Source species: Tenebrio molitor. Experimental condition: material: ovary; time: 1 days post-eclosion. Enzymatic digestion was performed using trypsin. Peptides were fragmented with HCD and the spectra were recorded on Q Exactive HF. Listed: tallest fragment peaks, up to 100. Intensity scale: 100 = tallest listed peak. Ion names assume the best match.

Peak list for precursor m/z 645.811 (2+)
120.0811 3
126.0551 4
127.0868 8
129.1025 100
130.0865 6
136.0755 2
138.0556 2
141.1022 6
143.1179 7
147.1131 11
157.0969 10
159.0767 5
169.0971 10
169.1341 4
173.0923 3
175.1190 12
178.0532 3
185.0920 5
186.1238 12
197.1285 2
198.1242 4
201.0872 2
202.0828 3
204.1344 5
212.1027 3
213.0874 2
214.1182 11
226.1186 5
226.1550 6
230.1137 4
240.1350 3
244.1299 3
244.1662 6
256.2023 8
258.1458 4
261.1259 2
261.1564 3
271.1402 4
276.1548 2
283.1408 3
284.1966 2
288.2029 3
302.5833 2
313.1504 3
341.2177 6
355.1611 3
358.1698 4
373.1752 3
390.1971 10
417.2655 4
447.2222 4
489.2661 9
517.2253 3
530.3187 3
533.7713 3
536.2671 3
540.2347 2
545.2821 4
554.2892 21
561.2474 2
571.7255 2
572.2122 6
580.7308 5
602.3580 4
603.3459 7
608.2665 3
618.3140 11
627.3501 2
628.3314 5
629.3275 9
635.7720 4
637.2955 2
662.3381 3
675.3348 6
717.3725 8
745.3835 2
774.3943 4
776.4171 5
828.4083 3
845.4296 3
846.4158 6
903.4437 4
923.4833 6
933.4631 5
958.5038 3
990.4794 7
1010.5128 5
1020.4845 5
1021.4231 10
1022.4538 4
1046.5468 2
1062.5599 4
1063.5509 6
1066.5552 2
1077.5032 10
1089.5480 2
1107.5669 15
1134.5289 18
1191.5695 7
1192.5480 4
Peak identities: 147.1131 is y1 +K, 276.1548 is y2 +E, 390.1971 is y3 +N, 489.2661 is y4 +V, 618.3140 is y5 +E, 717.3725 is y6 +V, 846.4158 is y7 +E, 933.4631 is y8 +S, 1020.4845 is y9 +S, 1077.5032 is y10 +G, 1134.5289 is y11 +G, 157.0969 is b1 +(cam)-V, 214.1182 is b2 +G, 271.1402 is b3 +G, 358.1698 is b4 +S, 130.0865 is y1-NH3, 258.1458 is y2-H2O, 373.1752 is y3-NH3, 828.4083 is y7-H2O, 129.1025 is a1, 186.1238 is a2, 637.2955 is precursor-NH3^2, 202.0828 is int. GGS
Shortlist: {"(cam)-VGGSSEVEVNEK": "fairly confident"}
Bond coverage: 11 of 11
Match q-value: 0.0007
Source protein: Heat shock protein 60 (GEV33_008105, A0A8J6LIB0)
Location: 175-186
Observed mass: 1289.607 Da
Residues the ladder does not order: none